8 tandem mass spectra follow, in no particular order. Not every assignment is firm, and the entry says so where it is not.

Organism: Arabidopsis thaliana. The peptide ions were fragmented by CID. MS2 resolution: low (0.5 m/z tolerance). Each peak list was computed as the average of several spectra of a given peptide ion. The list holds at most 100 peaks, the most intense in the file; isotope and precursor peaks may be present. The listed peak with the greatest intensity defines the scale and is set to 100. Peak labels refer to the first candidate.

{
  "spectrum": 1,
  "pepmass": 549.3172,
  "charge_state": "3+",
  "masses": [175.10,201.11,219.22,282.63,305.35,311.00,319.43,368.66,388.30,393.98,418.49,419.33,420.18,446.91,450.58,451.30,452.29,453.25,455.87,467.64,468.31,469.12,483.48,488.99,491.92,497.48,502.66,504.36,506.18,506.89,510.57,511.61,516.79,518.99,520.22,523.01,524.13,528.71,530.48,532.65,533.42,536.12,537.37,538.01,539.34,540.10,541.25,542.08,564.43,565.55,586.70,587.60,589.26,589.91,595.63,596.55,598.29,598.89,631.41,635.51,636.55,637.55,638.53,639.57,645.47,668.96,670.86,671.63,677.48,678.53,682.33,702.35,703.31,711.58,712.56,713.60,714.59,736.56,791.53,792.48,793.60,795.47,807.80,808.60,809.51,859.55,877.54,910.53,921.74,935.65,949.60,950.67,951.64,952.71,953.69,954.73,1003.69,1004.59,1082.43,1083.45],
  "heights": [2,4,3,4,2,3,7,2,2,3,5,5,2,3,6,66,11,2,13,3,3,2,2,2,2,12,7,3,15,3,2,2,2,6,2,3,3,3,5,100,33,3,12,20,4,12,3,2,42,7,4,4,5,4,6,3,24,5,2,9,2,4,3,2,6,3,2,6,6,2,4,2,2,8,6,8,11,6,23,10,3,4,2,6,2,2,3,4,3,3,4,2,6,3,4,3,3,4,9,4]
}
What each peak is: 451.30 is y1 +K(+304.21), 564.43 is y2 +L, 635.51 is y3 +A, 736.56 is y4 +T, 539.34 is b2 +(+304.21)-SF, 910.53 is b6, 455.87 is b6(2+), 506.18 is b7(2+) +T, 1082.43 is b8 +A, 598.29 is b9(2+) +L, 497.48 is b7-18(2+), 532.65 is b8-18(2+), 452.29 is y1 isotope, 565.55 is y2 isotope, 636.55 is y3 isotope, 1083.45 is b8 isotope
Interpretation: (+304.21)-SFADNATALK(+304.21), probability 99%

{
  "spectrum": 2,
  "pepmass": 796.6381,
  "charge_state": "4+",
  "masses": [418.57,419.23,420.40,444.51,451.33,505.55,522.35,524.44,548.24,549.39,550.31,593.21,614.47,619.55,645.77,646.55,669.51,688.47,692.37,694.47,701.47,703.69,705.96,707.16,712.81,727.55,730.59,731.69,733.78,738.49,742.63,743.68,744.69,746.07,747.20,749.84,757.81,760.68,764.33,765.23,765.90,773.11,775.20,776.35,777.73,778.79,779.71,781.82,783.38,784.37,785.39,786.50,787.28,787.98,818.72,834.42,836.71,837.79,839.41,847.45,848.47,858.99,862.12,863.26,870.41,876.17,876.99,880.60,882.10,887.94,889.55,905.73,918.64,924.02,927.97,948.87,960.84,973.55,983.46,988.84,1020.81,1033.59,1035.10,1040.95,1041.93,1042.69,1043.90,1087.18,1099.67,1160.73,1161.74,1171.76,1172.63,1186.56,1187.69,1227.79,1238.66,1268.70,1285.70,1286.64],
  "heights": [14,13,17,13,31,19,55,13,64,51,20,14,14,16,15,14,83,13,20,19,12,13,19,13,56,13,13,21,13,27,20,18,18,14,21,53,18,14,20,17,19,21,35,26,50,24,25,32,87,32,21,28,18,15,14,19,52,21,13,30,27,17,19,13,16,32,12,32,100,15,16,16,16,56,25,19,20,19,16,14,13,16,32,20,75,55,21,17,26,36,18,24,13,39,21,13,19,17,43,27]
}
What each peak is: 451.33 is y1 +K(+304.21), 522.35 is y2 +A, 593.21 is y3 +A, 694.47 is y4 +T, 1227.79 is y9, 749.84 is y12(2+) +N(+0.98)GV, 836.71 is y14(2+) +SS, 880.60 is y15(2+) +S, 924.02 is y16(2+) +S, 973.55 is y17(2+) +V, 1238.66 is b9, 1087.18 is b19(2+)
Interpretation: (+304.21)-TDVSTLDSDVSSSSN(+0.98)GVSEADMTAAK(+304.21), probability 90%

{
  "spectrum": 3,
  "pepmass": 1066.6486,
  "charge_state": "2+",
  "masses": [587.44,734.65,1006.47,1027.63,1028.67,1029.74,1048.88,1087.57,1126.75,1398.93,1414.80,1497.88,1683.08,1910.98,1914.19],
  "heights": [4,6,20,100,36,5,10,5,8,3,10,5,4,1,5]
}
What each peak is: 734.65 is y4, 1027.63 is y7 +PPV, 1126.75 is y8 +V, 1414.80 is y11 +SSN, 1006.47 is b8, 1398.93 is b12, 1497.88 is b13 +V, 587.44 is b4-18, 1087.57 is b9-18, 1028.67 is y7 isotope
Interpretation: (+304.21)-AASALSSNVPPVVLAK(+304.21), probability 90%

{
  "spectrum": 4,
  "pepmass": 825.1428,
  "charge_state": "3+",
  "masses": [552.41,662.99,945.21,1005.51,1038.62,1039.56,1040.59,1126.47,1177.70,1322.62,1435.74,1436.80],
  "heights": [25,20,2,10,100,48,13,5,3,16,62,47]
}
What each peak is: 552.41 is y2 +TK(+304.21), 1038.62 is y6, 1005.51 is b7, 1322.62 is b10 +GIF, 1435.74 is b11 +I, 1039.56 is y6 isotope, 1436.80 is b11 isotope
Interpretation: (+304.21)-WAMLGAAGIFIPEFLTK(+304.21), probability 90%

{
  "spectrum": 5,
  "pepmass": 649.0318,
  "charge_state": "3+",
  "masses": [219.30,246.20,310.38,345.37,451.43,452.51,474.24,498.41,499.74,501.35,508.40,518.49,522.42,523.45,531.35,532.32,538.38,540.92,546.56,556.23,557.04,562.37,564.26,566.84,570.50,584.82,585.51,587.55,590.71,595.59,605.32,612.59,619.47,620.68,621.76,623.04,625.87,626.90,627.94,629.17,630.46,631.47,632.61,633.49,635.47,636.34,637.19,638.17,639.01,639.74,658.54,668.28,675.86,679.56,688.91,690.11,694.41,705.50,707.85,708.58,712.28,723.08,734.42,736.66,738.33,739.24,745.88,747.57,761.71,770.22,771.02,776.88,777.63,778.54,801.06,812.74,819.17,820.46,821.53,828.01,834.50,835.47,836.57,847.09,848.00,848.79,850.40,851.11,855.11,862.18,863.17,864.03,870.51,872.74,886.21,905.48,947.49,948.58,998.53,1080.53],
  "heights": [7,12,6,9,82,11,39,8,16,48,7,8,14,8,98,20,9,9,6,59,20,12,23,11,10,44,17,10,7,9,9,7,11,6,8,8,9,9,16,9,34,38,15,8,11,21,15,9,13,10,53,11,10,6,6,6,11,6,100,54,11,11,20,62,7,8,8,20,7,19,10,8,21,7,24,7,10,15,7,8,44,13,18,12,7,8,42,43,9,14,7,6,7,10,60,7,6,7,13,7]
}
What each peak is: 246.20 is y2 +AR, 345.37 is y3 +V, 531.35 is y5 +GE, 630.46 is y6 +V, 834.50 is y8 +GF, 947.49 is y9 +L, 538.38 is y10(2+) +Q, 723.08 is y14(2+), 501.35 is b2 +(+304.21)-PV, 870.51 is b6, 998.53 is b7 +Q, 556.23 is b8(2+) +L, 584.82 is b9(2+) +G, 658.54 is b10(2+) +F, 707.85 is b11(2+) +V, 736.66 is b12(2+) +G, 801.06 is b13(2+) +E, 850.40 is b14(2+) +V, 886.21 is b15(2+) +A, 570.50 is a3, 474.24 is y4 or y9(2+), 532.32 is y5 isotope, 835.47 is y8 isotope
Interpretation: (+304.21)-PVPNSAQLGFVGEVAR, probability 99%

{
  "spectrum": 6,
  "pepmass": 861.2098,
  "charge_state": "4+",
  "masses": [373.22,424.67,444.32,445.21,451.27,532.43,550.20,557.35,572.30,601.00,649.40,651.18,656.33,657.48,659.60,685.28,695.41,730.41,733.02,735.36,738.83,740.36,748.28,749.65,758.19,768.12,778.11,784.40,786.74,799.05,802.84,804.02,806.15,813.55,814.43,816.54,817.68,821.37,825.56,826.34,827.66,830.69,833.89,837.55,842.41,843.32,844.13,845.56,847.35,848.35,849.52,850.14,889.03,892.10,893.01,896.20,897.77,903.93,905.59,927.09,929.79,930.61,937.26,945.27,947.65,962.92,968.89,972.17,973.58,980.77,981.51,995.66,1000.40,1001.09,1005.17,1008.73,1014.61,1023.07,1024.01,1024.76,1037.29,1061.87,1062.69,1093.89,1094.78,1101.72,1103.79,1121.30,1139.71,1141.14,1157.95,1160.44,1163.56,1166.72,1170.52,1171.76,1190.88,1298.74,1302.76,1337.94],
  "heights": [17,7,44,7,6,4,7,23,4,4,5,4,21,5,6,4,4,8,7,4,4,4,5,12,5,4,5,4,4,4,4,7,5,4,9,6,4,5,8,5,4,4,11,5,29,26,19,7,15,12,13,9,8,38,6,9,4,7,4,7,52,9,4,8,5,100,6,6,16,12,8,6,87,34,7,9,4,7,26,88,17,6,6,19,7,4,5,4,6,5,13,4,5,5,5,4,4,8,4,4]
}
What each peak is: 373.22 is y3 +PTR, 444.32 is y4 +A, 557.35 is y5 +L, 656.33 is y6 +V, 749.65 is b11(2+), 980.77 is b15(2+), 1093.89 is b17(2+) +LL, 850.14 is y15-18(2+), 1037.29 is y18(2+) or b16(2+), 1157.95 is y20(2+) or b18(2+), 445.21 is y4 isotope, 657.48 is y6 isotope
Interpretation: (+304.21)-TATFC(+57.02)SGVLQQLDYALLQC(+57.02)QALVLAPTR, probability 90%

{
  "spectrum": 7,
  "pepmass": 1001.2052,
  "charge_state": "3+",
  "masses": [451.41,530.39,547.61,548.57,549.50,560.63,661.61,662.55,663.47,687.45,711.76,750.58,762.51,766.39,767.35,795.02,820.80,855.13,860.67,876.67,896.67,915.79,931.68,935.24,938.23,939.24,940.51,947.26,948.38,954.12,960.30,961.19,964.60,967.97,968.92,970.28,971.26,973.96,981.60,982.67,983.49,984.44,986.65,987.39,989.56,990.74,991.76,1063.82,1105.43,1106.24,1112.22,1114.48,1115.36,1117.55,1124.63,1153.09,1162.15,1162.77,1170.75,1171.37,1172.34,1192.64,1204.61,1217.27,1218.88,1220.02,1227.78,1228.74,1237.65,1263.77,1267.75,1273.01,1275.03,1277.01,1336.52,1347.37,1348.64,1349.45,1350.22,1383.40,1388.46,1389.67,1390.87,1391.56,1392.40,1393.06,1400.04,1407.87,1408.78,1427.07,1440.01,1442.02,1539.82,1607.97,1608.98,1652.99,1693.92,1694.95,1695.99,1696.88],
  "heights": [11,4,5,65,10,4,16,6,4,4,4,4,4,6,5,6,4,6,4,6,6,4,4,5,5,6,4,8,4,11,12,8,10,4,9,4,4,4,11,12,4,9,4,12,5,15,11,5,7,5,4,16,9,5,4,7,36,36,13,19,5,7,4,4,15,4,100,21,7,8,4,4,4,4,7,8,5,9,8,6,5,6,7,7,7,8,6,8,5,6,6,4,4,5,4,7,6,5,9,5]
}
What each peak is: 451.41 is y1 +K(+304.21), 548.57 is y2 +P, 661.61 is y3 +L, 990.74 is y6 +DTL, 1192.64 is b10, 1263.77 is b11 +A, 1539.82 is b13 +YL, 1652.99 is b14 +L, 1114.48 is b19(2+), 1171.37 is b20(2+) +L, 1227.78 is b21(2+) +L, 981.60 is y15-18(2+), 1162.15 is b20-18(2+), 1218.88 is b21-18(2+), 549.50 is y2 isotope, 662.55 is y3 isotope, 991.76 is y6 isotope
Interpretation: (+304.21)-NVAAGM(+15.99)TGGLAYLLDEDDTLLPK(+304.21), probability 70% or (+304.21)-NVAAGM(+15.99)TGGLAYILDEDN(+0.98)TLLPK(+304.21), probability 20%

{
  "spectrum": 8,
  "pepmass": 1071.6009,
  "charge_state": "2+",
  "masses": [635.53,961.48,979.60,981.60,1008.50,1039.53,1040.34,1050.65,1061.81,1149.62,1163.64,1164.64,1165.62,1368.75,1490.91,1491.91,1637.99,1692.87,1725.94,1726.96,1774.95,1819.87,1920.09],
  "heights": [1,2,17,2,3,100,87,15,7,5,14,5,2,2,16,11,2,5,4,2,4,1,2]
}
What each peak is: 979.60 is y6, 1050.65 is y7 +A, 1149.62 is y8 +V, 1490.91 is y11 +PIM, 1637.99 is y12 +M(+15.99), 1163.64 is b8, 1164.64 is b8 isotope, 1491.91 is y11 isotope
Interpretation: (+304.21)-ISM(+15.99)PIMVAPTAMQK(+304.21), probability 70% or (+304.21)-ISMPIM(+15.99)VAPTAMQK(+304.21), probability 20%